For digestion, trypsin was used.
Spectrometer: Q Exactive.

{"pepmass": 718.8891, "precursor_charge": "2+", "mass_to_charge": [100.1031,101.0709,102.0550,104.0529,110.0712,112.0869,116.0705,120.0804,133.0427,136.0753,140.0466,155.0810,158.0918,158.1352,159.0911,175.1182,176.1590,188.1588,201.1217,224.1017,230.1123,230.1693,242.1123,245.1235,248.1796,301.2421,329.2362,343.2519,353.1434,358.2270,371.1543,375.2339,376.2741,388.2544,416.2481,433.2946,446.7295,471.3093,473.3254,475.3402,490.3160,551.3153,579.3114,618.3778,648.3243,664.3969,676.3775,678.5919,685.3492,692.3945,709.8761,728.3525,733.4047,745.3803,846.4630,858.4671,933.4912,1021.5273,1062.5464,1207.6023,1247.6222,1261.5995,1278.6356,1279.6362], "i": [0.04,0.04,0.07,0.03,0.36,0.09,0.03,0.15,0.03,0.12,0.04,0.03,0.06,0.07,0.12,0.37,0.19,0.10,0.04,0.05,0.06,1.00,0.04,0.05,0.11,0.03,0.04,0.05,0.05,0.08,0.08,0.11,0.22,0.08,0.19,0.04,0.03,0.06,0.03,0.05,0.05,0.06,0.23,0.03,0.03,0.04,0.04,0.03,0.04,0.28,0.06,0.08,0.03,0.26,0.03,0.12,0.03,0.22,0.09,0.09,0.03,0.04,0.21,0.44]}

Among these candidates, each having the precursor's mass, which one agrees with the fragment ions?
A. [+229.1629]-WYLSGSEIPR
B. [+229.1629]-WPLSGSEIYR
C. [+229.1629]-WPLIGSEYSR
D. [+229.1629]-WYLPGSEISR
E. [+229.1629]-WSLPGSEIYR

Final answer: D, [+229.1629]-WYLPGSEISR.

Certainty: 0.99
Assigned peaks:
102.0550 → imm(E)
112.0869 → imm(R-NH3)
136.0753 → imm(Y)
158.0918 → y1-NH3
159.0911 → imm(W)
175.1182 → y1
224.1017 → int PGS-H2O
230.1693 → intact tag
242.1123 → int PGS
245.1235 → y2-NH3
371.1543 → int PGSE
375.2339 → y3
388.2544 → a1
416.2481 → b1
551.3153 → a2
579.3114 → b2
648.3243 → y6
664.3969 → a3
692.3945 → b3
709.8761 → p-H2O 2+
728.3525 → y7-NH3
745.3803 → y7
846.4630 → b5
858.4671 → y8
933.4912 → b6
1021.5273 → y9
1062.5464 → b7